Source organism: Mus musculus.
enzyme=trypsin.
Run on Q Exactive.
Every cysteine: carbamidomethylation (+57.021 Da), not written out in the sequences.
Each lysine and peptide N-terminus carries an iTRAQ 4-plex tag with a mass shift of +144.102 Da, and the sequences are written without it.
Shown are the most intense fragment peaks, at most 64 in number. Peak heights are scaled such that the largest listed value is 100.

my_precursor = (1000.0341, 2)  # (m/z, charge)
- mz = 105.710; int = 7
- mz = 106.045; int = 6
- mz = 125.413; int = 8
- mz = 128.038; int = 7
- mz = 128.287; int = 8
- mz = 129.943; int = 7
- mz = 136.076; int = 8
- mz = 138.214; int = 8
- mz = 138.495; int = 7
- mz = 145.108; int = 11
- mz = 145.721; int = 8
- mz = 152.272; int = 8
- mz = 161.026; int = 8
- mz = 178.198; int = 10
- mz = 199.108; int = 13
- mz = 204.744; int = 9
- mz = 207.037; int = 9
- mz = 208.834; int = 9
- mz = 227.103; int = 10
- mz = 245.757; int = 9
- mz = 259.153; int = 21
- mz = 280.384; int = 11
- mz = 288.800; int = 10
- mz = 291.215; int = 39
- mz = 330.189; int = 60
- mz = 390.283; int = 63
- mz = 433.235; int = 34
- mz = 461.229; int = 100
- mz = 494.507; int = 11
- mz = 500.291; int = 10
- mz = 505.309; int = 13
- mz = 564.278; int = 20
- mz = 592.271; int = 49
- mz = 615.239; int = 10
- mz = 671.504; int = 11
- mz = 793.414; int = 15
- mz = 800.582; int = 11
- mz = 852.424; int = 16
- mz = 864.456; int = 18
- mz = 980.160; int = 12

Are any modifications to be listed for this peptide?
No reportable modification.

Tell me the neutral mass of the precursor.
Evaluating 2 × (m/z − 1.00728) gives 1998.054 Da.

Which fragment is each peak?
{"y1 +K": 291.215, "y2 +V": 390.283, "y3 +D": 505.309, "y6 +SNS": 793.414, "y7 +A": 864.456, "b1 +N": 259.153, "b2 +A": 330.189, "b3 +M": 461.229, "b4 +M": 592.271, "b6 +IF": 852.424, "a3": 433.235, "a4": 564.278, "tag ion": 145.108}

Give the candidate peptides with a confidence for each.
NAMMIFGILASNSDVK
Match confidence: very high, 99%

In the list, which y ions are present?
y1, y2, y3, y6 and y7.

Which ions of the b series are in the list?
b1, b2, b3, b4 and b6.

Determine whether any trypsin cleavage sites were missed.
Missed sites: 0.

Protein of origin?
Armadillo repeat-containing protein 3 (Armc3, A2AU72), residues 86 to 101.